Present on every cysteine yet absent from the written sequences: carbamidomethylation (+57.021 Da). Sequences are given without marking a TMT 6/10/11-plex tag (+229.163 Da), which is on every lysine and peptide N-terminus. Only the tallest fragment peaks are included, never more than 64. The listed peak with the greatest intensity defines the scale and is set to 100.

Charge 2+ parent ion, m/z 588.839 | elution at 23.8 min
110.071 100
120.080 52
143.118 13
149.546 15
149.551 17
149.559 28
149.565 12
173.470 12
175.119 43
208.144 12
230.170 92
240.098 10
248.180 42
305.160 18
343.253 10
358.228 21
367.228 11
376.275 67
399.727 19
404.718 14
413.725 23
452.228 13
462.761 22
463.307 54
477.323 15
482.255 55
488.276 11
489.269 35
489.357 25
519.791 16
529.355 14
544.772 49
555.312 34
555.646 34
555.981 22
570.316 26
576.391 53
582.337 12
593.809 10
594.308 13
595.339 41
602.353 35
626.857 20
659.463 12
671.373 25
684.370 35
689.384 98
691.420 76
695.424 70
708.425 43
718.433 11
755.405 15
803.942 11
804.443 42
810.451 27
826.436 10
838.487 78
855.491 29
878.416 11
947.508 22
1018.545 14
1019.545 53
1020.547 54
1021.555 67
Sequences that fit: {"HDLIFFR": "70%", "HDLLFFR": "25%"}
Ion assignments (first sequence):
110.07,imm(H)
120.08,imm(F)
175.12,y1
230.17,whole tag
305.16,y2-NH3
367.23,b1
452.23,y3-NH3
482.26,b2
489.27,DLIF internal
582.34,y4
595.34,b3
695.42,y5
708.43,b4
810.45,y6
855.49,b5

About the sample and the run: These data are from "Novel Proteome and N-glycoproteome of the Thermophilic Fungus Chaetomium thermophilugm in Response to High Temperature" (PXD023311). Source organism: Thermochaetoides thermophila. The protease used was trypsin. Spectra were recorded on Q Exactive Plus using HCD fragmentation.